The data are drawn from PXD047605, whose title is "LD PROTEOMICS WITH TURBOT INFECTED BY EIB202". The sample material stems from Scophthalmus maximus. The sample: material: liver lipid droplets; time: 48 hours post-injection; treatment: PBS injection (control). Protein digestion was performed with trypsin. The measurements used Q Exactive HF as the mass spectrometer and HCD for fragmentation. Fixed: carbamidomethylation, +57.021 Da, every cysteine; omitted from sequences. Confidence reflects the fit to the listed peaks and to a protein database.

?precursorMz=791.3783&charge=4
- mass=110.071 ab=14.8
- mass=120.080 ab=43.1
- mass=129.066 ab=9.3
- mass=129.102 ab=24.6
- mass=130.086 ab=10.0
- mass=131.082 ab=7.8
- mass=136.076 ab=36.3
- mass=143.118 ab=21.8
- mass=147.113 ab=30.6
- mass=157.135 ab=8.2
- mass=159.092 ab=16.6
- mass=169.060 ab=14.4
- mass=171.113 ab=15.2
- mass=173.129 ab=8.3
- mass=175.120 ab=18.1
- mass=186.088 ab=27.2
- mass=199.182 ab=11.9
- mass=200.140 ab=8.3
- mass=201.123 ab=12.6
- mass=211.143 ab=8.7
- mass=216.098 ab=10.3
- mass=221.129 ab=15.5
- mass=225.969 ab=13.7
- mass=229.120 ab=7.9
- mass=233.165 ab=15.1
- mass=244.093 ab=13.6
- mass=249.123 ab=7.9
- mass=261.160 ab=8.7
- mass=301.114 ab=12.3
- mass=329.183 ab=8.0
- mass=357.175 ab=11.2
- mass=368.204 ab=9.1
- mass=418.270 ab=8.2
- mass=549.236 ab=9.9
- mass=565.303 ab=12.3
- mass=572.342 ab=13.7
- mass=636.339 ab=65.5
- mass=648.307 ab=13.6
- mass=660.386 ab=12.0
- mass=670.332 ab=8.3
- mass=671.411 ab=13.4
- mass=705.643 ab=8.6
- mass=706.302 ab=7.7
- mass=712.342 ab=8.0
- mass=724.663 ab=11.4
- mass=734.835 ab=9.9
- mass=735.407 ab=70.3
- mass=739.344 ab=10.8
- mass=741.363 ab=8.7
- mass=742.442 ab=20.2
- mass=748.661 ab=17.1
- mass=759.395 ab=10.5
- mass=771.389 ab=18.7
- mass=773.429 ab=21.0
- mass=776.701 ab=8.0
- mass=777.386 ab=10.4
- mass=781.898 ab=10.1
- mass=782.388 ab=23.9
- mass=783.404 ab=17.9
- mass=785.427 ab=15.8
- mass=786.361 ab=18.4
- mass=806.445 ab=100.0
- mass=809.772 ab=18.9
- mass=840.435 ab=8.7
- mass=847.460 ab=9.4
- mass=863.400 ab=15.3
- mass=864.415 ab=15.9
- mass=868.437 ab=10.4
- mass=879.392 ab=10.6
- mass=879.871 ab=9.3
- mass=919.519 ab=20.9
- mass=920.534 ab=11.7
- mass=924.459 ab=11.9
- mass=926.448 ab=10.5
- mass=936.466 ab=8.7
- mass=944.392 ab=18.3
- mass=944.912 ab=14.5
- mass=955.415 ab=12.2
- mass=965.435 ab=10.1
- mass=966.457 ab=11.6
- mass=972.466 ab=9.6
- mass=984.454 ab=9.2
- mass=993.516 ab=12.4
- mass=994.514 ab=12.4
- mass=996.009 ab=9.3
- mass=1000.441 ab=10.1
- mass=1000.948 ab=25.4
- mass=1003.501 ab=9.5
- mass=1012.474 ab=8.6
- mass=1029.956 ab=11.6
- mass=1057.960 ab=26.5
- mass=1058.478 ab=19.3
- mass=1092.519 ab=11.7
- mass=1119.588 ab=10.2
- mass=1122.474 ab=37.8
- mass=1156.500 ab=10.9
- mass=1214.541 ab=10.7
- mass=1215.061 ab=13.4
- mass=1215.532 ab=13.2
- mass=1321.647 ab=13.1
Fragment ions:
| m/z | ion |
|---|---|
| 110.071 | imm. H |
| 129.102 | y_1-H2O |
| 130.086 | y_1-NH3 |
| 147.113 | y_1 |
| 169.060 | b_2-NH3 |
| 186.088 | b_2 |
| 201.123 | y_4-NH3^2 |
| 301.114 | b_3 |
| 357.175 | int(INE) |
| 368.204 | y_7^2 |
| 418.270 | y_4 |
| 565.303 | y_5 |
| 572.342 | y_6-CH4SO |
| 636.339 | y_6 |
| 671.411 | y_7-CH4SO |
| 705.643 | b_18^3 |
| 735.407 | y_7 |
| 742.442 | y_8-CH4SO |
| 748.661 | b_19^3 |
| 786.361 | b_20^3 |
| 806.445 | y_8 |
| 919.519 | y_9 |
| 944.392 | b_16^2 |
| 1000.948 | b_17^2 |
| 1057.960 | b_18^2 |
| 1122.474 | b_19^2 |
| 1214.541 | b_21^2 |
Proposed peptides:
#1 GQDMETEAHQNKLEEM[+15.9949]INELAVAM[+15.9949]TAVK (0.60)
#2 GQDM[+15.9949]ETEAHQNKLEEMINELAVAM[+15.9949]TAVK (0.30)
Localization is not certain.
From protein: Transmembrane emp24 domain trafficking protein 2 (TMED2, A0A2U9AW31); Organism: Scophthalmus maximus